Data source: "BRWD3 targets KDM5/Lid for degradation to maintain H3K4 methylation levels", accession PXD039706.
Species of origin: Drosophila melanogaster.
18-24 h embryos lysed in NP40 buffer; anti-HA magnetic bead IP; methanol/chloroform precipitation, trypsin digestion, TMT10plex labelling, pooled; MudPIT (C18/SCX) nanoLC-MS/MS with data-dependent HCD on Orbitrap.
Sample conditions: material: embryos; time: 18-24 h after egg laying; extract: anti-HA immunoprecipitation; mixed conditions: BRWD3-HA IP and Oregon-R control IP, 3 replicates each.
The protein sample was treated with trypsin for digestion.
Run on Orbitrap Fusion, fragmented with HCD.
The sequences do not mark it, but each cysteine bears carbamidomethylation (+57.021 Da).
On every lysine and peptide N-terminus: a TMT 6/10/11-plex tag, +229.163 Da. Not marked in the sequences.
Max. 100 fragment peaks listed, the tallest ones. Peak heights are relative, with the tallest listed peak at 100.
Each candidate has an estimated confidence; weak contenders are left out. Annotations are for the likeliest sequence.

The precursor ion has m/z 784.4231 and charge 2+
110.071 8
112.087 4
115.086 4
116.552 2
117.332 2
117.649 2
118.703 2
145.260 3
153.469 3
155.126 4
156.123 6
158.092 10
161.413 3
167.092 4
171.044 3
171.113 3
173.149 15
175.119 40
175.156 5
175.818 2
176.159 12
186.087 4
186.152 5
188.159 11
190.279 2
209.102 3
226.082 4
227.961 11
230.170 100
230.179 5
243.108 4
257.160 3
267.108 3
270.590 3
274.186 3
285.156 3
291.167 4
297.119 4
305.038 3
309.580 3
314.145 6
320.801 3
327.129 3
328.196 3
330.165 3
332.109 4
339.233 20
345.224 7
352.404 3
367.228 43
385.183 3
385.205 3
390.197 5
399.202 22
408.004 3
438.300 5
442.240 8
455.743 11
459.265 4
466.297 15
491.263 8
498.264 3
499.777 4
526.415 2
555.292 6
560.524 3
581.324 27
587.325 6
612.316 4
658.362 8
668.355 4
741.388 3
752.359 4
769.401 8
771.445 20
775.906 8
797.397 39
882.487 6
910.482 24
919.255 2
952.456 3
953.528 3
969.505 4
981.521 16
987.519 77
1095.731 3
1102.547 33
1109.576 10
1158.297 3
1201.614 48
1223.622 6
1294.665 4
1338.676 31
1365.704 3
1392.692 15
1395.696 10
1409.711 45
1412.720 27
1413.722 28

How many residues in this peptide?
12 residues.

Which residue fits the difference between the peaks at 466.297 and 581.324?
The two peaks differ by 115.027; this matches aspartate (D), residue mass 115.027.

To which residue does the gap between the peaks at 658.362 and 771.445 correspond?
With a residue mass of 113.084, leucine or isoleucine (L/I) matches the gap of 113.083.

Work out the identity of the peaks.
imm(H) 110.071
imm(R-17) 112.087
y1-17 158.092
int AV 171.113
y1 175.119
int NA 186.087
tag ion 230.170
int QN 243.108
y2-17 257.160
y2 274.186
int NAV 285.156
int AQN 314.145
y3-17 328.196
int SEL 330.165
int DSE 332.109
a1 339.233
y3 345.224
b1 367.228
int AQNA 385.183
a2 438.300
y4-17 442.240
b6^2 455.743
y4 459.265
b2 466.297
b7^2 491.263
b8^2 555.292
b3 581.324
y5 587.325
b9^2 612.316
y6 658.362
b4 668.355
a5 769.401
y7 771.445
precursor-17^2 775.906
b5 797.397
a6 882.487
b6 910.482
a7 953.528
y9-18 969.505
b7 981.521
y9 987.519
y10 1102.547
b8 1109.576
y11 1201.614
b9 1223.622
b10 1294.665

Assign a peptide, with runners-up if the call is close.
HVDSELAQNAVR
ID confidence: high
Alternative assignments: none found

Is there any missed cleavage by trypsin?
No site was missed.

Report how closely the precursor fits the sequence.
With a calculated m/z of 784.4231, the error comes to 0.0 ppm.

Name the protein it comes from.
Armadillo segment polarity protein (arm, P18824), residues 483 to 494.

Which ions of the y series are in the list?
y1, y2, y3, y4, y5, y6, y7, y9, y10 and y11.